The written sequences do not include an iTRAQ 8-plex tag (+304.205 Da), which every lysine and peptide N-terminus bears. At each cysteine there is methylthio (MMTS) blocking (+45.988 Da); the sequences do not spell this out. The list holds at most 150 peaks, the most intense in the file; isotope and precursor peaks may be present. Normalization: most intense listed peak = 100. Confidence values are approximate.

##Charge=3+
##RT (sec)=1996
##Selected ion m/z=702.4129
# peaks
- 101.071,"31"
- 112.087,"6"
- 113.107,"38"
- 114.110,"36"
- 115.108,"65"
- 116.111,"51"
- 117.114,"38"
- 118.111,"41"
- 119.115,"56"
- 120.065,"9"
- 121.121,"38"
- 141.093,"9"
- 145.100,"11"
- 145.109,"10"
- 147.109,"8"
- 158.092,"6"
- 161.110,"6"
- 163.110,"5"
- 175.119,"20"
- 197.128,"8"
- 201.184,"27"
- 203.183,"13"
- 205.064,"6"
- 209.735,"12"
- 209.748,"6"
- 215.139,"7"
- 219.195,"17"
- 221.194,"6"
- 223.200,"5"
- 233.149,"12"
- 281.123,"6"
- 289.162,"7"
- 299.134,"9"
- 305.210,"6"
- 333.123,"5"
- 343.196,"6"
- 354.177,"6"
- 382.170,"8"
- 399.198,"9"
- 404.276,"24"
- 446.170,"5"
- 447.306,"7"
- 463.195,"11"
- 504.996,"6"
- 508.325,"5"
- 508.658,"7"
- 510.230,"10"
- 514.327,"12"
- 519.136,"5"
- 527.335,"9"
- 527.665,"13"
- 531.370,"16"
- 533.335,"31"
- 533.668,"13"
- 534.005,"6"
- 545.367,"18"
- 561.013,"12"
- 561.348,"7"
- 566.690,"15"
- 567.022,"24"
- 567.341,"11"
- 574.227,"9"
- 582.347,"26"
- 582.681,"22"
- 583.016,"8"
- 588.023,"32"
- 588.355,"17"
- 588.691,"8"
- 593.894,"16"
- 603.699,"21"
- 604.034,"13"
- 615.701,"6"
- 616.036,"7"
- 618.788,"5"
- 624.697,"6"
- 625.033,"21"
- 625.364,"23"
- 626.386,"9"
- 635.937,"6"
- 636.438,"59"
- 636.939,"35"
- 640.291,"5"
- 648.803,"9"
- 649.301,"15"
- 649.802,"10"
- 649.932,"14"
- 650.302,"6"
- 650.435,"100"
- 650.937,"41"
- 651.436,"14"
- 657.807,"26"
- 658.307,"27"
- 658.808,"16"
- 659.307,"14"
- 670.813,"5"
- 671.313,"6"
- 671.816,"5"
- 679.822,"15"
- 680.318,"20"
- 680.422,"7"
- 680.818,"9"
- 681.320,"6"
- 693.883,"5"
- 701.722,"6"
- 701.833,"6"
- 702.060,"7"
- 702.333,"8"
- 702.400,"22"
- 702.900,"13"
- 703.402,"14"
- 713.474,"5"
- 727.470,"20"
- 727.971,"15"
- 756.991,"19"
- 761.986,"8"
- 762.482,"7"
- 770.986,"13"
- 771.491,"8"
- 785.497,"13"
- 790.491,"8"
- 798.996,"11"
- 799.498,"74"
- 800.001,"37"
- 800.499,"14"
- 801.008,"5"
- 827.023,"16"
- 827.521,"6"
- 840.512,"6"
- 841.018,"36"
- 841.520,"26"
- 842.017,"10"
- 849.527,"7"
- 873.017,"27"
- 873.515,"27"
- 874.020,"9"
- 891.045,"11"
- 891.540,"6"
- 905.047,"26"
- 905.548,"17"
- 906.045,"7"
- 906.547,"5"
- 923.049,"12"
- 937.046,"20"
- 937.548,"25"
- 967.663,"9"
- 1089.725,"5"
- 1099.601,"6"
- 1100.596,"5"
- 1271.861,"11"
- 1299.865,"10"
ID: KRPVPIPGSGM[+15.9949]QLT (confidence 99%)
Molecular formula: C79[13C]14H161N25[15N]2O25S
Precursor error: -5.7 ppm
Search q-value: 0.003
Specificity: one end was not made by the enzyme
Residues whose order the peaks leave open: K1-R2, P3-V4, P7-G8, L13-T14
Annotated peaks: 101.071 = imm Q, 112.087 = imm R-NH3, 113.107 = tag reporter, 114.110 = tag reporter, 115.108 = tag reporter, 116.111 = tag reporter, 117.114 = tag reporter, 118.111 = tag reporter, 119.115 = tag reporter, 121.121 = tag reporter, 215.139 = y(2)-H2O, 233.149 = y(2), 299.134 = internal PGSG, 305.210 = intact tag, 333.123 = internal GM[+15.9949]Q, 343.196 = y(3)-H2O, 446.170 = internal PGSGM[+15.9949], 447.306 = b(2)^2+, 545.367 = b(4)^2+, 574.227 = internal PGSGM[+15.9949]Q, 593.894 = b(5)^2+, 650.435 = b(6)^2+, 650.937 = b(6)^2+ M+1, 651.436 = b(6)^2+ M+2, 727.470 = b(8)^2+, 727.971 = b(8)^2+ M+1, 761.986 = b(9)-H2O^2+, 762.482 = b(9)-H2O^2+ M+1, 770.986 = b(9)^2+, 771.491 = b(9)^2+ M+1, 790.491 = b(10)-H2O^2+, 799.498 = b(10)^2+, 800.001 = b(10)^2+ M+1, 800.499 = b(10)^2+ M+2, 801.008 = b(10)^2+ M+3, 873.017 = b(11)^2+, 873.515 = b(11)^2+ M+1, 874.020 = b(11)^2+ M+2, 937.046 = b(12)^2+, 937.548 = b(12)^2+ M+1, 1089.725 = b(4), 1271.861 = a(6), 1299.865 = b(6)

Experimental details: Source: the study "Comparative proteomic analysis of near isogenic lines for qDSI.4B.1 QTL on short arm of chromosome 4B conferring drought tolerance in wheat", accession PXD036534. The sample was obtained from Triticum aestivum. Flag leaf protein extracted in SDS buffer, chloroform/methanol precipitated, trypsin digested, reduced/alkylated (TCEP/MMTS), iTRAQ 8-plex labelled and pooled; high-pH C18 fractionation into 12 fractions; nanoLC C18 on Q Exactive HF, data-dependent MS/MS. The sample: strain: near-isogenic line pair qDSI.4B.1-8; material: flag leaf; time: 7 days after anthesis; fraction: 8. Digestion protease: trypsin. Spectra were acquired on Q Exactive HF.